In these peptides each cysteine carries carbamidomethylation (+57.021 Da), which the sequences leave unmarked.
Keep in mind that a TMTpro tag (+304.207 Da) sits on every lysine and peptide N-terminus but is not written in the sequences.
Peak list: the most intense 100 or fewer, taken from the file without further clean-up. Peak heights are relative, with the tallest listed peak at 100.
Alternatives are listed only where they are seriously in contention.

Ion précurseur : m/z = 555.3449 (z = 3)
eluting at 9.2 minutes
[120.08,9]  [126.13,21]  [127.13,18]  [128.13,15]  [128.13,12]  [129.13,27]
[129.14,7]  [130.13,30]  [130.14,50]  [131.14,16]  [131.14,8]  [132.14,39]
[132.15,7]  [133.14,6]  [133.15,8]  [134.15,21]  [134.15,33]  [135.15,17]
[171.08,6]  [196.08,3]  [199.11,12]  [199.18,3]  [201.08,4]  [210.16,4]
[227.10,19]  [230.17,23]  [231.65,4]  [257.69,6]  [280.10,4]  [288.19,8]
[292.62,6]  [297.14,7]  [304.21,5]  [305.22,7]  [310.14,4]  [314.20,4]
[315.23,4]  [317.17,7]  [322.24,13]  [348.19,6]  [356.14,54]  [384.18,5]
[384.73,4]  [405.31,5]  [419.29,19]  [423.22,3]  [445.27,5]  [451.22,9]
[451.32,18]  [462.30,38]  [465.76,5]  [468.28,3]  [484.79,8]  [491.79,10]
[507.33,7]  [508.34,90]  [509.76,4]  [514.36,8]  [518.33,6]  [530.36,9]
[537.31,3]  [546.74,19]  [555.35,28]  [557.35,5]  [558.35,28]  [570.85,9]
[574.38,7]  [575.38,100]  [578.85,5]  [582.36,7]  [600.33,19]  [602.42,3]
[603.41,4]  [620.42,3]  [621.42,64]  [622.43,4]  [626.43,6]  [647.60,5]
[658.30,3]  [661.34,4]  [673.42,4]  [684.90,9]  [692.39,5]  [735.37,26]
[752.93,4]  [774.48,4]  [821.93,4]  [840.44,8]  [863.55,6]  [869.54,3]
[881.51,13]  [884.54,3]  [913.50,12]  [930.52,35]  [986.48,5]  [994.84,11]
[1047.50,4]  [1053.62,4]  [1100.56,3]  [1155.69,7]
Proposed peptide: R[Deamidated]IPEEILGK
Chance of being right: 90%
Modifications: citrullination on R1 | Chemical formula: C63[13C]14H132N14[15N]4O21 | Monoisotopic mass: 1663.0166 Da | Precursor error: -2.2 ppm | Measured neutral mass: 1663.013 Da | Order taken from the database: P3-E4
Fragment assignments:
mz,ion
126.13,tag reporter
127.13,tag reporter
128.13,tag reporter
128.13,tag reporter
129.13,tag reporter
129.14,tag reporter
130.13,tag reporter
130.14,tag reporter
131.14,tag reporter
131.14,tag reporter
132.14,tag reporter
132.15,tag reporter
133.14,tag reporter
133.15,tag reporter
134.15,tag reporter
134.15,tag reporter
135.15,tag reporter
199.11,internal PE-CO
227.10,internal PE
231.65,b1++
288.19,b2++
356.14,internal PEE
451.32,y1
462.30,b1
465.76,b5++
508.34,y2
555.35,parent+++
558.35,b2-NH3
575.38,b2
578.85,b7++
603.41,y3-H2O
621.42,y3
622.43,y3 isotope
863.55,y5
913.50,b5-NH3
930.52,b5

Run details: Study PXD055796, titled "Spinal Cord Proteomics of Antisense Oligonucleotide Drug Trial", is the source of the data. The analysed material came from Homo sapiens. Urea lysis, LysC/trypsin digestion, HLB desalting, TMT labelling with a pooled internal standard per batch, high-pH reversed-phase offline fractionation, nano C18 180-min gradient, data-dependent HCD MS/MS on Orbitrap Astral. The sample was digested using trypsin. Fragmentation by HCD; spectra measured on Orbitrap Astral.